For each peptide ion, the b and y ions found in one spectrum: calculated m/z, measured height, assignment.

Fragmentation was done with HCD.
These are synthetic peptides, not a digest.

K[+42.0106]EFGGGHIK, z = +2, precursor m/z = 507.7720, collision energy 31
147.113 11 y1
260.197 8 y2
300.155 37 b2
358.198 2 y7 2+
378.177 8 b7 2+
397.256 4 y3
447.224 8 b3
454.277 3 y4
511.299 7 y5
568.320 36 y6
618.288 2 b6
715.389 100 y7
755.347 10 b7
844.431 28 y8
868.431 3 b8

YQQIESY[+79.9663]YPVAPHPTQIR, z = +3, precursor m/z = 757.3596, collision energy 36
175.119 19 y1
288.203 2 y2
292.129 57 b2
307.685 2 y5 2+
376.214 22 y6 2+
420.188 28 b3
424.741 13 y7 2+
460.259 16 y8 2+
558.320 25 y10 2+
614.362 96 y5
639.851 4 y11 2+
751.421 13 y6
804.882 3 y13 2+
848.474 100 y7
919.511 57 y8
1018.579 12 y9
1115.632 71 y10
1278.695 9 y11

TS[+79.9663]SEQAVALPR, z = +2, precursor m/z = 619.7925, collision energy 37
175.119 21 y1
272.172 45 y2
385.256 22 y3
456.293 80 y4
555.361 75 y5
626.398 100 y6
754.457 57 y7
883.500 25 y8
970.532 12 y9

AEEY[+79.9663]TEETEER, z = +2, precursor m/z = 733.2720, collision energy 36
175.119 38 y1
201.087 80 b2
304.162 47 y2
330.130 18 b3
433.204 25 y3
534.252 71 y4
573.159 7 b4
663.294 67 y5
792.337 58 y6
893.385 100 y7
1136.414 46 y8
1265.457 18 y9

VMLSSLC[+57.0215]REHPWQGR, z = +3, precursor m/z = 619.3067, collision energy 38
175.119 18 y1
231.116 31 b2
232.140 7 y2
322.169 9 y5 2+
360.199 9 y3
390.699 2 y6 2+
533.271 4 y8 2+
546.278 14 y4
613.286 7 y9 2+
643.331 53 y5
669.828 7 y10 2+
713.344 20 y11 2+
748.860 8 b12 2+
756.860 79 y12 2+
780.390 20 y6
813.402 100 y13 2+
878.922 38 y14 2+
909.433 8 y7
1076.523 2 b9
1213.582 3 b10

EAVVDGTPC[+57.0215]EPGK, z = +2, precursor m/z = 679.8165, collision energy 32
147.113 13 y1
201.087 87 b2
204.134 8 y2
300.155 50 b3
301.187 77 y3
430.230 8 y4
571.272 2 b6
590.260 6 y5
687.313 100 y6
788.361 10 y7
845.382 43 y8
960.409 73 y9
1059.478 48 y10
1158.546 7 y11

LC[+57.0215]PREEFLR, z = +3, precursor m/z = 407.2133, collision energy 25
175.119 2 y1
274.122 5 b2
473.759 100 y7 2+
553.774 26 y8 2+

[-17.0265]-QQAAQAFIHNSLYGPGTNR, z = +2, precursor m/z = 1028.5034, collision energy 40
175.119 15 y1
240.098 35 b2
289.162 4 y2
311.135 100 b3
382.172 51 b4
510.231 29 b5
544.284 12 y5
581.268 47 b6
601.305 23 y6
608.297 2 y11 2+
728.336 4 b7
764.369 20 y7
877.453 8 y8
964.485 15 y9
1078.528 27 y10
1215.587 27 y11
1328.671 10 y12
1475.739 7 y13
1546.776 5 y14
1674.835 2 y15

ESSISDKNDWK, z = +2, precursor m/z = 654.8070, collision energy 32
147.113 34 y1
217.082 10 b2
304.114 19 b3
333.192 100 y2
446.712 12 y7 2+
448.219 8 y3
503.254 10 y8 2+
546.770 19 y9 2+
562.262 15 y4
590.286 17 y10 2+
619.257 2 b6
690.357 22 y5
805.384 16 y6
861.395 2 b8
892.416 81 y7
976.422 30 b9
1005.500 13 y8
1092.532 13 y9
1162.501 3 b10
1179.564 2 y10

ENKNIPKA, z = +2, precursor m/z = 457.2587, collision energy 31
218.150 27 y2
244.093 26 b2
315.203 100 y3
335.716 14 y6 2+
428.287 20 y4
486.231 10 b4
599.315 25 b5
670.425 10 y6
696.367 7 b6